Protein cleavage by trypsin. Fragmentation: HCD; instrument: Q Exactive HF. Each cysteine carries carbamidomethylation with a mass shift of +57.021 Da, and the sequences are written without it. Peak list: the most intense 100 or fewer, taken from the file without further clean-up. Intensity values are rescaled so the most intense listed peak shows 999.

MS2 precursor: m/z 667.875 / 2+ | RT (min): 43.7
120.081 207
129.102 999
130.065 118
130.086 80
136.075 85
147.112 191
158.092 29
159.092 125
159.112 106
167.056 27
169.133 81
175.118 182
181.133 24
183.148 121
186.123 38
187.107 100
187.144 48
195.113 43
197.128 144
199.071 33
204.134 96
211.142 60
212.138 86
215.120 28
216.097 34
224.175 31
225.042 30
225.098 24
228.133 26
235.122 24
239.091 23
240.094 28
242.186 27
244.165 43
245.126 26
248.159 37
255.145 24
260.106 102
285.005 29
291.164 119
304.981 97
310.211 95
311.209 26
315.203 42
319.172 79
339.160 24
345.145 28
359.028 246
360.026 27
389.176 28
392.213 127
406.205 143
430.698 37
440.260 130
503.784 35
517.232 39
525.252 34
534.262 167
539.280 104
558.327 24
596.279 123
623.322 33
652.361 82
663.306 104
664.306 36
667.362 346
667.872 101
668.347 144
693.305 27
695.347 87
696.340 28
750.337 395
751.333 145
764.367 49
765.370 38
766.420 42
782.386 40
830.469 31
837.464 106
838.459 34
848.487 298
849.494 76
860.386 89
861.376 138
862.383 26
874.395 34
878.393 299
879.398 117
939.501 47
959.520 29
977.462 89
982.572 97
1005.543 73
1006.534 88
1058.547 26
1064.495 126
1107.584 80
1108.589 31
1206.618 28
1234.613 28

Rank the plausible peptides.
KVMQPVLFTSGK (0.99)

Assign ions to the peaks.
y1-H2O 129.10, y8 848.49, immonium F 120.08, y1 147.11, y4 392.21, y3 291.16, y5 539.28, precursor²⁺ 667.87, y2-NH3 187.11, y2 204.13, y6 652.36, y1-NH3 130.09, y10 1107.58, y8+i 849.49, b2-NH3 211.14, y2-H2O 186.12, y10+i 1108.59, y8-H2O 830.47, y9-NH3 959.52
Another precursor seems to contribute: KLPPGSWAVSVQSEQSGSR (3+, m/z 667.34): y1 175.12, b2 242.19, y3 319.17, y4 406.21, y5 534.26, y6 663.31, y7 750.34, b7 766.42, b8 837.46, y8 878.39, y9 977.46, y10 1064.50